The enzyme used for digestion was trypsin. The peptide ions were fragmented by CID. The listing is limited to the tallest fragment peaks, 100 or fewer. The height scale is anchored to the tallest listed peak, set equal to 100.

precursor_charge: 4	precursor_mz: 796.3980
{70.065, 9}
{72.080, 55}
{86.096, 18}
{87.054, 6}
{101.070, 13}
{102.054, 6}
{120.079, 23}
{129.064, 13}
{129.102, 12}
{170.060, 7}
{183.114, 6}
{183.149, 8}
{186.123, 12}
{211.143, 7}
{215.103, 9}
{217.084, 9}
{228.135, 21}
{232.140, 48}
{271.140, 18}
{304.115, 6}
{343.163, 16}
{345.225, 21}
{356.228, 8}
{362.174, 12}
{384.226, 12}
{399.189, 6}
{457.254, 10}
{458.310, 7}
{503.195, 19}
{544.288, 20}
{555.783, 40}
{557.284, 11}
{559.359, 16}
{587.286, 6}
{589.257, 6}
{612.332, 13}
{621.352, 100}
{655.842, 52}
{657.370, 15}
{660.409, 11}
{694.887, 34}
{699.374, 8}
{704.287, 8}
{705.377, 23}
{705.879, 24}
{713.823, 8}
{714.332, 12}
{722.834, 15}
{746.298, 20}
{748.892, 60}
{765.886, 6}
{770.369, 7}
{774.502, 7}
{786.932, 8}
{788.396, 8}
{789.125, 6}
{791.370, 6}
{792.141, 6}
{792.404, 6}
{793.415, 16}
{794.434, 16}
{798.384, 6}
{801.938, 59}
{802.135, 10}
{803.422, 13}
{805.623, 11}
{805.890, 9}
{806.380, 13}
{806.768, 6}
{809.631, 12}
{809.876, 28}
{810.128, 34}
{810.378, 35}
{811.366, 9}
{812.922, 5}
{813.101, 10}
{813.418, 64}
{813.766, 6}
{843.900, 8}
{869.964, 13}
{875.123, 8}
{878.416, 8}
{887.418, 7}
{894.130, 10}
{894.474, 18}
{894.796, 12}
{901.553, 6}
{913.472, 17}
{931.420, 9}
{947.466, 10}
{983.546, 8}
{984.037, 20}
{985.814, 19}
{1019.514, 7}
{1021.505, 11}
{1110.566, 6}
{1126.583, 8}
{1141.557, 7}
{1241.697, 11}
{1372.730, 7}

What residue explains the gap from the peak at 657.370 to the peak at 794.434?
Measured gap 137.064 versus residue mass 137.059: a match to histidine (H).

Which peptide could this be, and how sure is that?
GAVDC[+57.0215]GWGKPISESLESVSLGC[+57.0215]VHISPANR
Estimated confidence: highly likely

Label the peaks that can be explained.
mz,ion
813.418,y15^2
748.892,y14^2
72.080,Imm-V
655.842,y12^2
555.783,y10^2
705.879,y13^2+i
705.377,y13^2
228.135,b3
544.288,y5
746.298,b7
985.814,y27^3
503.195,b5
86.096,Imm-L/I
913.472,y17^2
343.163,b4
794.434,y7
722.834,b14^2
657.370,y6
612.332,y11^2
101.070,a2
129.064,b2
869.964,y16^2
186.123,internal-GK
714.332,b14-NH3^2
1021.505,y19^2
813.101,y23^3
947.466,y26^3
457.254,y4
894.130,y25^3
217.084,internal-SE
215.103,internal-VD
931.420,b9
70.065,Imm-P
843.900,b16^2
713.823,b14-H2O^2
875.123,y24^3
878.416,b17-H2O^2
1126.583,y21^2
887.418,b17^2
1141.557,b11
770.369,b15-H2O^2
1110.566,y10
792.141,precursor-NH3^4
304.115,internal-SES

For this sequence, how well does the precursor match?
Calculation gives m/z 796.3894, hence an error of +10.8 ppm.